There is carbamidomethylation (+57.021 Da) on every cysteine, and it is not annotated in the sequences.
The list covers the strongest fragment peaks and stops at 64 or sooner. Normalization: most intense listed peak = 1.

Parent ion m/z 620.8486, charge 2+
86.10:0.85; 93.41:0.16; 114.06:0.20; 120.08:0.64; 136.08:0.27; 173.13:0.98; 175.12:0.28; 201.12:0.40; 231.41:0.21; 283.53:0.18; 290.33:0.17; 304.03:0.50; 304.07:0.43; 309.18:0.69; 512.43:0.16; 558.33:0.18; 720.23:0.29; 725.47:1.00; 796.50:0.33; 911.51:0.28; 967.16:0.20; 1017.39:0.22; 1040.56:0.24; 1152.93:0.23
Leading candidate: SLEDAPVAIVAR [fairly confident, 90%]
Elemental formula: C54H93N15O18; Monoisotopic mass: 1239.6823 Da; Intensity explained: 42%; Source protein: HEAT repeat-containing protein (TGME49_305040, A0A125YZ95); Protein positions: 136-147; Neutral mass: 1239.683 Da; Residues the ladder does not order: S1-L2, E3-D4, P6-A11
Peaks accounted for:
86.10:0.85 (imm. L/I); 93.41:0.16 (none); 114.06:0.20 (none); 120.08:0.64 (none); 136.08:0.27 (none); 173.13:0.98 (a2); 175.12:0.28 (y1); 201.12:0.40 (b2); 231.41:0.21 (none); 283.53:0.18 (none); 290.33:0.17 (none); 304.03:0.50 (none); 304.07:0.43 (none); 309.18:0.69 (none); 512.43:0.16 (none); 558.33:0.18 (none); 720.23:0.29 (none); 725.47:1.00 (y7); 796.50:0.33 (y8); 911.51:0.28 (none); 967.16:0.20 (none); 1017.39:0.22 (none); 1040.56:0.24 (none); 1152.93:0.23 (none)

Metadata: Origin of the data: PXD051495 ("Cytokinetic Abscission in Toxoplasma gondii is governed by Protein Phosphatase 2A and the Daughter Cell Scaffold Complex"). Material from Toxoplasma gondii was analysed. Digestion of the proteins employed trypsin. These spectra were measured on Q Exactive HF.